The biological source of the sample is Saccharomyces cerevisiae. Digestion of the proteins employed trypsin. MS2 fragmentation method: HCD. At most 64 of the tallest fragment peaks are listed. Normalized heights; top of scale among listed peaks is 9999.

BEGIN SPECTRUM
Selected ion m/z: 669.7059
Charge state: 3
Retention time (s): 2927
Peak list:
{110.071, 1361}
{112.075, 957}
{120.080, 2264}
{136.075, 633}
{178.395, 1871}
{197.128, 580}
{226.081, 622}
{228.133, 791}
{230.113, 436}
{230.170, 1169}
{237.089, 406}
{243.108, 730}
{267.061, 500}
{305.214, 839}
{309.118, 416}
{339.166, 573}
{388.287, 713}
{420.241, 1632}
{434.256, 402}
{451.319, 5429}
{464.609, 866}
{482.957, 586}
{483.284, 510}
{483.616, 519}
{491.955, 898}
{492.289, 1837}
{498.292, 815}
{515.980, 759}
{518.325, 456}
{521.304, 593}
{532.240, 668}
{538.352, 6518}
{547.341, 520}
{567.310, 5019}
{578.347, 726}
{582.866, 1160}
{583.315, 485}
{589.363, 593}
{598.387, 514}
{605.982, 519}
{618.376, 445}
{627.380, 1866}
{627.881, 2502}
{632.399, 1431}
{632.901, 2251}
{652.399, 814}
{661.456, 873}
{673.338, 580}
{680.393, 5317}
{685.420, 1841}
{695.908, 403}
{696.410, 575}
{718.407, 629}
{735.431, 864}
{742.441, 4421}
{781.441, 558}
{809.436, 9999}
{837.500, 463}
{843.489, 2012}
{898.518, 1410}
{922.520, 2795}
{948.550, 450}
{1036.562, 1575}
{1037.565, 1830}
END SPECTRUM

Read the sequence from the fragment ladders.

Neutral mass 2006.096 Da (precursor m/z 669.7059, 3+).

The y ions, taken from the C-terminus, build up from water plus a proton (19.018):
y1 451.319: +432.301 = K(+304.21)
y2 538.352: +87.033 = S
y3 685.420: +147.068 = F
y4 742.441: +57.021 = G
y5 843.489: +101.048 = T
How far from the last y ion to MH+? 1163.61 = an open gap

From the N-terminus, the b series, with one proton (1.007) as its origin:
b1 420.241: +419.234 = D with the terminal +304.21
b2 567.310: +147.069 = F
b3 680.393: +113.083 = L/I
b4 809.436: +129.043 = E
b5 922.520: +113.084 = L/I
b6 1036.562: +114.042 = N

Between the cleavages of b 1036.562 and y 843.489, by the precursor mass: 128.06 = Q

It matches [TMTpro]-DFIELNQTGFSK[TMTpro], which is 2006.097 Da by calculation. These steps cannot tell L from I.

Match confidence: firm
What each peak is:
  451.319 y1
  538.352 y2
  685.420 y3
  742.441 y4
  843.489 y5
  420.241 b1
  567.310 b2
  680.393 b3
  809.436 b4
  922.520 b5
  1036.562 b6
  652.399 a3
  781.441 a4
  228.133 LN internal
  230.113 QT internal
  243.108 NQ internal
  120.080 immonium F
  305.214 cleaved tag
  1037.565 b6 13C